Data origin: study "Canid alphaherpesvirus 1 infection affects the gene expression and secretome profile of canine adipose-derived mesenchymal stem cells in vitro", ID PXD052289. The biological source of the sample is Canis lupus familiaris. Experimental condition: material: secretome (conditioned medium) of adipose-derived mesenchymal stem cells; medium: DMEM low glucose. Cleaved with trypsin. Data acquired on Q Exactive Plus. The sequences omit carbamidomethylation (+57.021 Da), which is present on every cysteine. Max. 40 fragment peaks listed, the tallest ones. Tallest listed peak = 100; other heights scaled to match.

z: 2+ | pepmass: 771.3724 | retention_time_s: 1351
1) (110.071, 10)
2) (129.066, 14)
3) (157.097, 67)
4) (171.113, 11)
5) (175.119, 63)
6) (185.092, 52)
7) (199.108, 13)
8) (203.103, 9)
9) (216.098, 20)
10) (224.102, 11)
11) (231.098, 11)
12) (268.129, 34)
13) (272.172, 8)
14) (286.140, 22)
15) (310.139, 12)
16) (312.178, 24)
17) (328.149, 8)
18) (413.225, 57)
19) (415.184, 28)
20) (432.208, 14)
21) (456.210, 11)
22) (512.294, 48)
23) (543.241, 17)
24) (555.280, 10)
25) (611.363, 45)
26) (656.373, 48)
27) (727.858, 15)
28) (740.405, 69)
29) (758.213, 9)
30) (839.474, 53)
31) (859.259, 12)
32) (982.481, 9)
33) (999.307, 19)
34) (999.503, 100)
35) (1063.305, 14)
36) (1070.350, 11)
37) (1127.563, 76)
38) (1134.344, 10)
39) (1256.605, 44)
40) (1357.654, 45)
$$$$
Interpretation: SPTEQCVEVVTHR
Conf.: firm
Mods: only the fixed ones
Formula: C63H104N20O23S
Share of listed intensity explained: 83%
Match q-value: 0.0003
Residues whose order the peaks leave open: none
Ions assigned:
immonium H: 110.07
a2: 157.10
internal-PT-CO: 171.11
y1: 175.12
b2: 185.09
internal-PT: 199.11
internal-TE-CO: 203.10
internal-TE: 231.10
b3-H2O: 268.13
b3: 286.14
internal-PTE-H2O: 310.14
y2: 312.18
internal-PTE: 328.15
y3: 413.23
b4: 415.18
internal-PTEQ: 456.21
y4: 512.29
b5: 543.24
y9-H2O^2+: 555.28
y5: 611.36
y12^2+: 727.86
y6: 740.41
y7: 839.47
y8-NH3: 982.48
y8: 999.50
y9: 1127.56
y10: 1256.61
y11: 1357.65